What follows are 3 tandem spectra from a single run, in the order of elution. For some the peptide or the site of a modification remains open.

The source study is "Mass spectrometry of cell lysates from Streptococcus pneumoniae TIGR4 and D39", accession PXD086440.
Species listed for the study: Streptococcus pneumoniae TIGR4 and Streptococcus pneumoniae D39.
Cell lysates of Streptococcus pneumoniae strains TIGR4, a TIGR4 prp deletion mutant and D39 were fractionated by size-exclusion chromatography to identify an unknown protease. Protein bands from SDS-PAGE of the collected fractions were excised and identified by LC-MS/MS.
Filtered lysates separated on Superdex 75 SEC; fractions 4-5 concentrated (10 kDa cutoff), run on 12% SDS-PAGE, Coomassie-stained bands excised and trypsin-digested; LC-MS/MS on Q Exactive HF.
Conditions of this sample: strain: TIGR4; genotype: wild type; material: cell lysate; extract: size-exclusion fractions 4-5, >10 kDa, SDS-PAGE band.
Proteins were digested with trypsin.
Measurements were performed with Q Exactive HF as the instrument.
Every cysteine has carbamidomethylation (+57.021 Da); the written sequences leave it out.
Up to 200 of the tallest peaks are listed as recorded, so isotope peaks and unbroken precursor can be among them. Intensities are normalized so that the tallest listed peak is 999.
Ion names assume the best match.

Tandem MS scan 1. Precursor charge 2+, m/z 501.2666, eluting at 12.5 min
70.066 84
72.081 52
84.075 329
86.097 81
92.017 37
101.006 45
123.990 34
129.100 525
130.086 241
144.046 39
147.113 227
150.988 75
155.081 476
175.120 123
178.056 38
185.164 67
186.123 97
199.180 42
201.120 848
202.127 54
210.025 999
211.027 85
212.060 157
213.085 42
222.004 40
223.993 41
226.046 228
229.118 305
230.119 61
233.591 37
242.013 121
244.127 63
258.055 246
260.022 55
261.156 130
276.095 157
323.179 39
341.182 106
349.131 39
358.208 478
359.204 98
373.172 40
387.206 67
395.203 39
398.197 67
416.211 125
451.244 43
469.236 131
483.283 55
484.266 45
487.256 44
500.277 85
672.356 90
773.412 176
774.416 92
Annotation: none made
Leading candidate: not identified

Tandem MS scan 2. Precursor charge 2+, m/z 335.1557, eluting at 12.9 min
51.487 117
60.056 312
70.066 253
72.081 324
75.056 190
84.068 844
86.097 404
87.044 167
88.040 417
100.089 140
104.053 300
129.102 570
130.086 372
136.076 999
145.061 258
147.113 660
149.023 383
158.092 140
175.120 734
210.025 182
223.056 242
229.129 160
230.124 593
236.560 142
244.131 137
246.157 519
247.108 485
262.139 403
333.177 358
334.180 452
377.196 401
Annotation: none made
Leading candidate: not identified

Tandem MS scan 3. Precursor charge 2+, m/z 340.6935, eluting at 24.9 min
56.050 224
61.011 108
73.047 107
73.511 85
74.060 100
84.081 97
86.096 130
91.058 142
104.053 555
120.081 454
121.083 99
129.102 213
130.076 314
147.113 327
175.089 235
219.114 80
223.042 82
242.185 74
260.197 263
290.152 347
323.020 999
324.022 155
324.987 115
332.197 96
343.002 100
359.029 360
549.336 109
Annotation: none made
Leading candidate: unassigned